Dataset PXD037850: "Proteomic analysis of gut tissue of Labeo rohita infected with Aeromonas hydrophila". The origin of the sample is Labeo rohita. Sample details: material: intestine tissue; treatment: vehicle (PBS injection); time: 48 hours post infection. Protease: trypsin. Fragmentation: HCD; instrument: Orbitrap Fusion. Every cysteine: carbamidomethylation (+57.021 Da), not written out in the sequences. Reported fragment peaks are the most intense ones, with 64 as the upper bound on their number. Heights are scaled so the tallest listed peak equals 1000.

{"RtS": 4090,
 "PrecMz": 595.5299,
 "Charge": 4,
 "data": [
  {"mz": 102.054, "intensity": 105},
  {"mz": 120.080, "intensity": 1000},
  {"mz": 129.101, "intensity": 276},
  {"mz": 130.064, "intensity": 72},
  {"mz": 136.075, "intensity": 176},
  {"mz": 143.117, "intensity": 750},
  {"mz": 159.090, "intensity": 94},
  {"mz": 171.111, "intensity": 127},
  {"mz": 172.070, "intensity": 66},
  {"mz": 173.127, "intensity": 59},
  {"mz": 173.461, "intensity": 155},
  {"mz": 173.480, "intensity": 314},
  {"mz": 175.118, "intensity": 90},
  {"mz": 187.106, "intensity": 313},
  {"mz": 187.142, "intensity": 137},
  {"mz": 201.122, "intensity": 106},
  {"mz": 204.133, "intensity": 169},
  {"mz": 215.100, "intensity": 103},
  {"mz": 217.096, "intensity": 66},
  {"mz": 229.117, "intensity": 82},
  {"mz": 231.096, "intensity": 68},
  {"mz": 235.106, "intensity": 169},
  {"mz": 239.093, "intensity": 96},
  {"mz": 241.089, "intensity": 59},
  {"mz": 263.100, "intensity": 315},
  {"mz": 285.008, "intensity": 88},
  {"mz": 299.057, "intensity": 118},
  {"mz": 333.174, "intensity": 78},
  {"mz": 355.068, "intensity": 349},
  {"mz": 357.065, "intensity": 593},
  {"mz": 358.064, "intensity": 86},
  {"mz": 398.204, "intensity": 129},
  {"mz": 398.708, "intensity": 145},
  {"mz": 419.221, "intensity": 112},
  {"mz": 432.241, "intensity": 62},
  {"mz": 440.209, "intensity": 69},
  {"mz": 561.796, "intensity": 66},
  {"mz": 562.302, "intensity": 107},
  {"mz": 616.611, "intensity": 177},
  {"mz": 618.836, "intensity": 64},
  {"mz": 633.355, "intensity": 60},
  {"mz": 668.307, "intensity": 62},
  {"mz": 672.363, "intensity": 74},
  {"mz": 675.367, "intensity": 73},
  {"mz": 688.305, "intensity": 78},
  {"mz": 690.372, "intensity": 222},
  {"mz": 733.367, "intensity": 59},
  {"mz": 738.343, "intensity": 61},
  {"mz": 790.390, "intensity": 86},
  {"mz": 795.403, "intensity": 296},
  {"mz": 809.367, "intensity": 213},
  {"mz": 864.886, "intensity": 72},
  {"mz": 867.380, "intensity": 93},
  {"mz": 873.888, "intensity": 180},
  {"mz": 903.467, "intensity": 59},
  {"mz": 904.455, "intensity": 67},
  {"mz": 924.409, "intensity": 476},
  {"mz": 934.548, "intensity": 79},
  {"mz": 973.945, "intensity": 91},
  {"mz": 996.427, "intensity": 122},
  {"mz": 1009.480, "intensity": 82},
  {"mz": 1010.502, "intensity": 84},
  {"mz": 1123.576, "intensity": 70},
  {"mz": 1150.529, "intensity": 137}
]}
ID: GLFDVTEGCHLSCLDDKVEGK 99%
Chemical formula: C100H159N27O36S2
Calculated mass: 2378.0882 Da
Share of listed intensity explained: 53%
Bond coverage: 12 of 20
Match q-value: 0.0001
Residues the ladder does not order: G1-L2, F3-D4, G8-L11, S12-C13, D16-K17, G20-K21
Peak annotations:
y2 +GK	204.13
y3 +E	333.17
y4 +V	432.24
y6 +DK	675.37
y7 +D	790.39
y8 +L	903.47
y10 +SC	1150.53
y14(2+)	809.37
y15(2+) +E	873.89
y16(2+) +T	924.41
y16(3+)	616.61
y17(2+) +V	973.95
b2 +GL	171.11
y1-H2O	129.10
y2-NH3	187.11
y15-H2O(2+)	864.89
a2	143.12
internal VT-CO	173.13
internal VT	201.12
internal DV	215.10
internal LD	229.12
internal TE	231.10
internal FD-CO	235.11
internal FD	263.10
imm(E)	102.05
imm(F)	120.08